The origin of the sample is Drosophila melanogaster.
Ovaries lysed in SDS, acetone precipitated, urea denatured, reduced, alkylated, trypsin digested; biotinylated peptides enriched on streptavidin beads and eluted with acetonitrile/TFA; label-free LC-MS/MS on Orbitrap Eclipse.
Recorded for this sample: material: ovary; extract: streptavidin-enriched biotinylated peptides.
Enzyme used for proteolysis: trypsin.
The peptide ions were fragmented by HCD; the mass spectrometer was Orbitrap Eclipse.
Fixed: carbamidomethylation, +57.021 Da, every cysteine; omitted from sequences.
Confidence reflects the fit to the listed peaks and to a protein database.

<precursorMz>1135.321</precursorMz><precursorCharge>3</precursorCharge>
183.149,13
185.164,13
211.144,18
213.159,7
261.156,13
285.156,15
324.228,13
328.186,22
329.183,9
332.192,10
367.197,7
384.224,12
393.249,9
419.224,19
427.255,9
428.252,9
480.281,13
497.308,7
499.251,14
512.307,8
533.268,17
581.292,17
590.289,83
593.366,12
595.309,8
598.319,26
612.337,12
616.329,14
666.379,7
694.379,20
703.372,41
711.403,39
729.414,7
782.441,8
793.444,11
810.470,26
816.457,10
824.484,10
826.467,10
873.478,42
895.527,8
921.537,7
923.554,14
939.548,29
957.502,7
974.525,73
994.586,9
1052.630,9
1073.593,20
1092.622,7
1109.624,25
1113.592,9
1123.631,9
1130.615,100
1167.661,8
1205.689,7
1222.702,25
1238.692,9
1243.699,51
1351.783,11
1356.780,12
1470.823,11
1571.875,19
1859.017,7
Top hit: LVDVNGLVLADIPILSSITNLLGVTGLIGNSANK
Probability correct: 99%
PTMs: none
Theoretical neutral mass: 3402.9338 Da
Intensity explained: 78%
Backbone bonds with an ion: 26 of 33
Protein: Uncharacterized protein (Dmel\CG15570, Q9W4M4)
Species: Drosophila melanogaster
Peak identities:
183.149,internal IP-CO
185.164,a(2)
211.144,internal IP
213.159,b(2)
261.156,y(2)
285.156,internal NGL
324.228,internal IPI
328.186,b(3)
329.183,internal ITN
332.192,y(3)
384.224,internal VNGL
419.224,y(4)
427.255,b(4)
533.268,y(5)
581.292,b(6)-NH3
590.289,y(6)
598.319,b(6)
694.379,b(7)-NH3
703.372,y(7)
711.403,b(7)
793.444,b(8)-NH3
810.470,b(8)
816.457,y(8)
873.478,y(9)
923.554,b(9)
957.502,y(10)-NH3
974.525,y(10)
994.586,b(10)
1073.593,y(11)
1109.624,b(11)
1113.592,y(12)-NH3
1130.615,y(12)
1205.689,y(24)++
1222.702,b(12)
1243.699,y(13)
1356.780,y(14)
1470.823,y(15)
1571.875,y(16)
1859.017,y(19)